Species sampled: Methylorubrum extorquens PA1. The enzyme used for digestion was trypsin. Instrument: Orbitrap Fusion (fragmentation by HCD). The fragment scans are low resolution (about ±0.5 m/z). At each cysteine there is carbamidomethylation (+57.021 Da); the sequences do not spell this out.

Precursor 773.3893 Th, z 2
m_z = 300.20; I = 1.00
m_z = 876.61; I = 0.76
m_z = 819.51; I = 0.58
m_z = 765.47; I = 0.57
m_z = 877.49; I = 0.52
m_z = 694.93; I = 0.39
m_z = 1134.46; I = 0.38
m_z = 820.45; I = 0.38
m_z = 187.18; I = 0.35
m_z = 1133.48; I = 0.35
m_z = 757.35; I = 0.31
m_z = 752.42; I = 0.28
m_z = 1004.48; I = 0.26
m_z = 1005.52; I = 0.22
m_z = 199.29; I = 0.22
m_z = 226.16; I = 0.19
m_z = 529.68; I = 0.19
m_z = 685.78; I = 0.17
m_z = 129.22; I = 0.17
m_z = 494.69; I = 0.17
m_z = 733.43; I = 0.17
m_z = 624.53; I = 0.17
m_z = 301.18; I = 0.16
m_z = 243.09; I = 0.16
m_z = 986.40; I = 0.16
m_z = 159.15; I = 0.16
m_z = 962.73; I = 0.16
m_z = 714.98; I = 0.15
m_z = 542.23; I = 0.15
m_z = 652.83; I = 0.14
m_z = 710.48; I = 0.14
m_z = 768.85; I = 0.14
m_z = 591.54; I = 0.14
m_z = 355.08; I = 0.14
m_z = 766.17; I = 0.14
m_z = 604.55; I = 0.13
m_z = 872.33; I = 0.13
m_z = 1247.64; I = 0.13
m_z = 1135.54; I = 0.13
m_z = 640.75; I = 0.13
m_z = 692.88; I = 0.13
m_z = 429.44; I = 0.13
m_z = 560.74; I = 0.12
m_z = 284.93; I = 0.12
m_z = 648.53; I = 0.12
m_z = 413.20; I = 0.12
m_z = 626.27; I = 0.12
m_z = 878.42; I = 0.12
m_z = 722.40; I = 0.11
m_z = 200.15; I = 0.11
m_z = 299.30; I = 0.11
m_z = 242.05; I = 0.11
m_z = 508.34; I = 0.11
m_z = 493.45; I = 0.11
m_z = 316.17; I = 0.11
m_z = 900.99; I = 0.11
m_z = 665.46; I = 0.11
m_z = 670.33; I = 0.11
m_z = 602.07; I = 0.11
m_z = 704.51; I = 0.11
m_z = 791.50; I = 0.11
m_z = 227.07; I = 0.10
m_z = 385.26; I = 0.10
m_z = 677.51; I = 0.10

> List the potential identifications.
* SVLIEQGPGGTTCAR	confident, 99%

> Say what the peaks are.
y6+ 665.46
y7+ 722.40
y8+ 819.51
y9+ 876.61
y10+ 1004.48
y11+ 1133.48
b2+ 187.18
b3+ 300.20
b4+ 413.20
b5+ 542.23
b6+ 670.33
b7-NH3+ 710.48
a2+ 159.15
a4+ 385.26
y8+ 13C 820.45
y9+ 13C 877.49

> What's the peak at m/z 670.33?
m/z 670.33, ion b6+, the first 6 residues (SVLIEQ), charge 1+.